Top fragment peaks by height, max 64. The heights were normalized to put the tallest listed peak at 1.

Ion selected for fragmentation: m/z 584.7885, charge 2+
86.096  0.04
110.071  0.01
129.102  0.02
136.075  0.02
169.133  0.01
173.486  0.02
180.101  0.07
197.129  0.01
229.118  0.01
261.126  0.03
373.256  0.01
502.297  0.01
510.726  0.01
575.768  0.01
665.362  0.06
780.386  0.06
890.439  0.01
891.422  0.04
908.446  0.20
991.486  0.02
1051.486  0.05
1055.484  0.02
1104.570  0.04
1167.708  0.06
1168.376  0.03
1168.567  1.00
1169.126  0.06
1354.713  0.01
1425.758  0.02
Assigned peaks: 373.256 (y3+ +RVV), 502.297 (y4+ +E), 665.362 (y5+ +Y), 780.386 (y6+ +D), 908.446 (y7+ +Q), 1055.484 (y8+ +M[Oxidation]), 261.126 (b2+ +IM[Oxidation]), 1051.486 (b8+), 890.439 (y7-H2O+), 891.422 (y7-NH3+), 991.486 (y8-CH4SO+), 197.129 (b2-CH4SO+), 1168.567 (p+), 86.096 (imm(L/I)), 136.075 (imm(Y))
Best match: IM[Oxidation]QDYERVV
Confidence: very high
Modifications: oxidation on M2
Chemical formula: C50H81N13O17S
Calculated monoisotopic mass: 1167.5594 Da
Error: +2.6 ppm
Share of listed intensity explained: 81%
Bond coverage: 7 of 8
Source protein: Vacuolar protein sorting-associated protein 18 homolog (VPS18, Q9P253)
Observed mass: 1167.562 Da

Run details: Species of origin: Homo sapiens. Sample details: run type: fraction series; strain: SK-N-MC expressing HLA-A*02:01; material: cells; health: Ewing sarcoma; treatment: untreated; extract: HLA class I peptides (bb7.2 immunoprecipitation); fraction: 7. Was there a digestion step? No, the peptides were measured without protease treatment. Data acquired on Orbitrap Fusion.